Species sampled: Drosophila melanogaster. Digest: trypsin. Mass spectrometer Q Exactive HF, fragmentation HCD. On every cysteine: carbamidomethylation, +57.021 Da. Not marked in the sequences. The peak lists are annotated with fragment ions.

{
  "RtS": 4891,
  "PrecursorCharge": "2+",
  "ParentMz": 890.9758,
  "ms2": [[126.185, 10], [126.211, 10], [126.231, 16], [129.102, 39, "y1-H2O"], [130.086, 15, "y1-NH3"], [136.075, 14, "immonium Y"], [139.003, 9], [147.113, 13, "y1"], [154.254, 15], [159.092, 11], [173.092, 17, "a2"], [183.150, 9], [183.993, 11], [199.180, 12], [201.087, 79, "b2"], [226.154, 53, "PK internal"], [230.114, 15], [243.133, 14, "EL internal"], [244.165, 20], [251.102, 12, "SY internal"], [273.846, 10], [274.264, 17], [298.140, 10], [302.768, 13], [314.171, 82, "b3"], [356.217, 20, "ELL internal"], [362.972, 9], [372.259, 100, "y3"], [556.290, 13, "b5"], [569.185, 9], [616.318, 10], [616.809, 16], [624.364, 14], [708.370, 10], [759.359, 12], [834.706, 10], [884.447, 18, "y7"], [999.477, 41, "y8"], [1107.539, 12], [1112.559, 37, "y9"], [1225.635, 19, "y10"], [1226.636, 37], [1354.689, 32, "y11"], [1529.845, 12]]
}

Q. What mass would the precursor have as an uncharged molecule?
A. The expression (m/z − 1.00728) × 2 evaluates to 1779.937 Da.

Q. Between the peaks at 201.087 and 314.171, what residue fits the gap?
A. The spacing of 113.084 matches leucine or isoleucine (L/I), whose residue mass is 113.084.

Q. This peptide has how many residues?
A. 15 amino acid residues.

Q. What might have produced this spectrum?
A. AELLELLDSYFDPKK, 99%